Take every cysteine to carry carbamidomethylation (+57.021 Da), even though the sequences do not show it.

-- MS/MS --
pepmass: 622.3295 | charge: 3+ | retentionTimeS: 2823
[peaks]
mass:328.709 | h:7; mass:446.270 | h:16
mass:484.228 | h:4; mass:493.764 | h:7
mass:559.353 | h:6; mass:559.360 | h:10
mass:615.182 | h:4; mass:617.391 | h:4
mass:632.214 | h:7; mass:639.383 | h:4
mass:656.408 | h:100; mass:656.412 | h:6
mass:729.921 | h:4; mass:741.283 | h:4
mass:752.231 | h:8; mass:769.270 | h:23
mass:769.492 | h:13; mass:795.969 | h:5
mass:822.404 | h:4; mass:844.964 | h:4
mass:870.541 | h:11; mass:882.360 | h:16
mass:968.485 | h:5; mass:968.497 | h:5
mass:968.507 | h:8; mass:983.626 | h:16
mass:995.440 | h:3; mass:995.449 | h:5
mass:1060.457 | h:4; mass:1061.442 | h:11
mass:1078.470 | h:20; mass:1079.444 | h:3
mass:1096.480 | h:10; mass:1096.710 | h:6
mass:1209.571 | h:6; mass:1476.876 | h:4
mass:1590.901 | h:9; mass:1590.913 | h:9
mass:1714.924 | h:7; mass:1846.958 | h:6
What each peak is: y6++ at 328.709, y4 at 446.270, y5 at 559.353, b5-NH3 at 615.182, y11++ at 617.391, b5 at 632.214, y6-NH3 at 639.383, y6 at 656.408, y13-NH3++ at 729.921, b6-NH3 at 752.231, b6 at 769.270, y7 at 769.492, y8 at 870.541, b7 at 882.360, y9 at 983.626, b8 at 995.440, b9-H2O at 1078.470, b9-NH3 at 1079.444, b9 at 1096.480, y10 at 1096.710, b10 at 1209.571, y14 at 1590.901
Rank 1: CNDNQHILTLPLTGLR
Posterior probability: 99%
Modified residues: only the fixed ones
Formula: C79H133N25O25S
Calculated monoisotopic mass: 1863.9625 Da
Intensity explained: 74%
Backbone bonds with an ion: 9 of 15
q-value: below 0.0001
Protein: Fibrobacter succinogenes major paralogous domain-containing protein (D1632_06105, A0A3M7LB51)
Order not shown by the fragments: C1-N2, D3-Q5, T13-R16

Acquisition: Species: Chryseobacterium nematophagum. Conditions of this sample: material: culture supernatant (secreted proteins); genotype: wild type; time: overnight culture; extract: TCA precipitation. For digestion, trypsin was used. Instrument: timsTOF HT.